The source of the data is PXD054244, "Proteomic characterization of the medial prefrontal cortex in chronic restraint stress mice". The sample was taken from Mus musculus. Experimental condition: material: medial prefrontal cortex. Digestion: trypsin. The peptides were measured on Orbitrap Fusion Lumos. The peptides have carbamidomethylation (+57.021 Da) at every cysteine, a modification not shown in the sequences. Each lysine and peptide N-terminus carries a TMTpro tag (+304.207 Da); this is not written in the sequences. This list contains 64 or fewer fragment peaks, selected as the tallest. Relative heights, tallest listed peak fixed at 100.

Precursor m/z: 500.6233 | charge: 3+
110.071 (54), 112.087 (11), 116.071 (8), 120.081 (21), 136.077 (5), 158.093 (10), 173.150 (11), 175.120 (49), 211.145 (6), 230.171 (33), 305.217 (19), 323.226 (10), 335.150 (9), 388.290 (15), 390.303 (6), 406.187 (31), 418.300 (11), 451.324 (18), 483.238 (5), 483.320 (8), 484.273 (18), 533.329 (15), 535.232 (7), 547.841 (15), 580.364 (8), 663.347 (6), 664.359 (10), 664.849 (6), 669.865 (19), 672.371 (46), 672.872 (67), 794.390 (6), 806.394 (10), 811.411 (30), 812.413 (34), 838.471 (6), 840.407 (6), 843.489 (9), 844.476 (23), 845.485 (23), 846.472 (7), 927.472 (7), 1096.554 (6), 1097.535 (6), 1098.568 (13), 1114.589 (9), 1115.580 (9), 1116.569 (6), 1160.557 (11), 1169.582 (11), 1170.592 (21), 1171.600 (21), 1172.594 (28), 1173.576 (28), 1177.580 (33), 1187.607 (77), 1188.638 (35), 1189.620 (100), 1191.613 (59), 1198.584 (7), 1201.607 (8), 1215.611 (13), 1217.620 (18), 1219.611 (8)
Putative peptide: IDKEACR, probable, 90%
PTMs: only the fixed ones
Chemical formula: C51[13C]14H112N14[15N]4O19S
Calculated mass: 1498.8423 Da
Mass error: +3.8 ppm
Intensity explained: 17%
Bond coverage: 6 of 6
Protein match: Coactosin-like protein (Cotl1, Q9CQI6)
Protein positions: 5-11
Protein's organism: Mus musculus
Precursor neutral mass: 1498.848 Da
Order not shown by the fragments: none
Fragment ions: 175.120 = y1, 335.150 = y2, 406.187 = y3, 535.232 = y4, 484.273 = y5++, 418.300 = b1, 533.329 = b2, 483.320 = b3++, 547.841 = b4++, 158.093 = y1-NH3, 390.303 = a1, 112.087 = imm R-NH3, 305.217 = tag ion